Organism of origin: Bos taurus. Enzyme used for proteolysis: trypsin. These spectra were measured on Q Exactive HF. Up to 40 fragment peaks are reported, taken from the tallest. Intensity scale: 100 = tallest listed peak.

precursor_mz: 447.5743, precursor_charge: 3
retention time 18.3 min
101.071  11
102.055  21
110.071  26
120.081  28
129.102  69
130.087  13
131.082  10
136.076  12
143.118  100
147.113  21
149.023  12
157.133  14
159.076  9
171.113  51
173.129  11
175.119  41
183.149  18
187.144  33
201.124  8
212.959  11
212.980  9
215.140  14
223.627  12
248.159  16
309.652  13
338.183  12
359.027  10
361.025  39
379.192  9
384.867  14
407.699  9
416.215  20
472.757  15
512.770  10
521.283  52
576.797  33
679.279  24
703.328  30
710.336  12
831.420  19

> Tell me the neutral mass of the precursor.
The value is 1339.701 Da, the product of (m/z − 1.00728) and 3.

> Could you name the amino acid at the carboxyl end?
Arginine, i.e. R.

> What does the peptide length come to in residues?
It has 11 residues.

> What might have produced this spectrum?
GLEPLKNNHYR
Reliability: secure

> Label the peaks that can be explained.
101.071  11 [unknown]
102.055  21 [imm(E)]
110.071  26 [imm(H)]
120.081  28 [unknown]
129.102  69 [unknown]
130.087  13 [unknown]
131.082  10 [unknown]
136.076  12 [imm(Y)]
143.118  100 [a2]
147.113  21 [unknown]
149.023  12 [unknown]
157.133  14 [unknown]
159.076  9 [unknown]
171.113  51 [b2]
173.129  11 [unknown]
175.119  41 [y1]
183.149  18 [unknown]
187.144  33 [unknown]
201.124  8 [unknown]
212.959  11 [unknown]
212.980  9 [unknown]
215.140  14 [unknown]
223.627  12 [unknown]
248.159  16 [unknown]
309.652  13 [unknown]
338.183  12 [y2]
359.027  10 [unknown]
361.025  39 [unknown]
379.192  9 [unknown]
384.867  14 [unknown]
407.699  9 [y6-NH3(2+)]
416.215  20 [y6(2+)]
472.757  15 [y7(2+)]
512.770  10 [y8-NH3(2+)]
521.283  52 [y8(2+)]
576.797  33 [y9-H2O(2+)]
679.279  24 [unknown]
703.328  30 [y5]
710.336  12 [unknown]
831.420  19 [y6]